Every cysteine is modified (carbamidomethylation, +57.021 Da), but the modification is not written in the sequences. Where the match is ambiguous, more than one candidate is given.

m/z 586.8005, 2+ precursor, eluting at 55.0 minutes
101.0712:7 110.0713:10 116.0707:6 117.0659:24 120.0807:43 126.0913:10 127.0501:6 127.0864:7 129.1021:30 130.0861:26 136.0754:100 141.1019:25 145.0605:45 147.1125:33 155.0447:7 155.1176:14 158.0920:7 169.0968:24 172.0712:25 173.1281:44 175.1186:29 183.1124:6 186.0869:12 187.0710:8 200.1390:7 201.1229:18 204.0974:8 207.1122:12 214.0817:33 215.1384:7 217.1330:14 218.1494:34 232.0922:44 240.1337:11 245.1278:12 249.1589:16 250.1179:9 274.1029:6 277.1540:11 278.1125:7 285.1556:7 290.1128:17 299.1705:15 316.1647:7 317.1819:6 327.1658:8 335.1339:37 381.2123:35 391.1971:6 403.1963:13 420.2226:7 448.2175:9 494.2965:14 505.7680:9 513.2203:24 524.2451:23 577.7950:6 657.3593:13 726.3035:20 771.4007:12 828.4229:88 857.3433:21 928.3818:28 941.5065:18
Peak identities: y1 147.1125; y2 218.1494; y3 381.2123; y4 494.2965; y5 657.3593; y6 771.4007; y7 828.4229; y8 941.5065; b2 145.0605; b3 232.0922; y1-H2O 129.1021; y1-NH3 130.0861; y2-H2O 200.1390; y2-NH3 201.1229; y9-H2O^2 505.7680; b2-H2O 127.0501; b3-H2O 214.0817; b4-H2O 327.1658; a2 117.0659; a3 204.0974; p-H2O^2 577.7950; internal GN 172.0712; internal YL-CO 249.1589; internal NY-CO 250.1179; internal YL 277.1540; internal NY 278.1125; internal LGN 285.1556; internal GNY 335.1339; internal NYL 391.1971; internal LGNY 448.2175; imm. Y 136.0754
Suggested sequence: SGSLGNYLYAK (99%)
PTMs: none
Formula: C53H81N13O17
Calculated mass: 1171.5873 Da
Neutral mass: 1171.586 Da
Probably co-isolated: FPAMSDAYDR, 2+, precursor 586.76. Ions: y1 175.1186; b2 245.1278; b3 316.1647; y4 524.2451; y6 726.3035; y7 857.3433; y8 928.3818

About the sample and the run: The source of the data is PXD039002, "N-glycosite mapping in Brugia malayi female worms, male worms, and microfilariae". Origin (species): Brugia malayi. Protease: trypsin. The fragmentation method was HCD, and the measurements were made on Q Exactive.